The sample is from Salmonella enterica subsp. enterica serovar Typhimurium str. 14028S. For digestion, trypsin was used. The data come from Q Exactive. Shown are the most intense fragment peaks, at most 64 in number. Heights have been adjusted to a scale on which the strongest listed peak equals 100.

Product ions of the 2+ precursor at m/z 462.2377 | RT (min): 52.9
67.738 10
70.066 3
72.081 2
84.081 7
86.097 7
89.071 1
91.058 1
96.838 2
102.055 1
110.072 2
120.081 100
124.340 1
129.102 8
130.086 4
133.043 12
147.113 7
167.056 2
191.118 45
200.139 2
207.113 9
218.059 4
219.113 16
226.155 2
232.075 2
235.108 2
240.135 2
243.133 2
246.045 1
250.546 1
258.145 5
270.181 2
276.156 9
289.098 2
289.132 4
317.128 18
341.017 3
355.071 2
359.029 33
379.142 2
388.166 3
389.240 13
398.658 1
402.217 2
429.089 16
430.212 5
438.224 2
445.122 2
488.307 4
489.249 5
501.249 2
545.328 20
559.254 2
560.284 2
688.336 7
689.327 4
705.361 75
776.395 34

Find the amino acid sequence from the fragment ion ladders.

The uncharged mass of the precursor at m/z 462.2377 (2+) is 922.461 Da.

Beginning at water plus a proton (19.018), read the y ions from the C-terminus:
y1 147.113: +128.095 = K
y2 276.156: +129.043 = E
y3 389.240: +113.084 = L/I
y4 488.307: +99.067 = V
y5 545.328: +57.021 = G
y6 705.361: +160.033 = C(+57.02)
y7 776.395: +71.034 = A
Whole peptide (MH+) minus the last y ion: 147.07 = F

We read the b series from the N-terminus, starting from a proton (1.007):
b2 219.113: +218.106 = a gap (could be A + F, in either order)
b3 379.142: +160.029 = C(+57.02)

The sequence assigned to this spectrum is FAC(cam)GVIEK, and its computed mass is 922.458 Da. These steps cannot tell L from I.

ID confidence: 0.99
What each peak is: y(1) = 147.113, y(2) = 276.156, y(3) = 389.240, y(4) = 488.307, y(5) = 545.328, y(6) = 705.361, y(7) = 776.395, b(2) = 219.113, b(3) = 379.142, y(1)-H2O = 129.102, y(1)-NH3 = 130.086, y(2)-H2O = 258.145, y(6)-NH3 = 688.336, a(2) = 191.118, int C(cam)G = 218.059, int AC(cam) = 232.075, int IE = 243.133, int GVI = 270.181, int AC(cam)G = 289.098, int C(cam)GV = 317.128, int AC(cam)GV = 388.166, int C(cam)GVI = 430.212, Imm-V = 72.081, Imm-K-NH3 = 84.081, Imm-L/I = 86.097, Imm-E = 102.055, Imm-F = 120.081, Imm-C(cam) = 133.043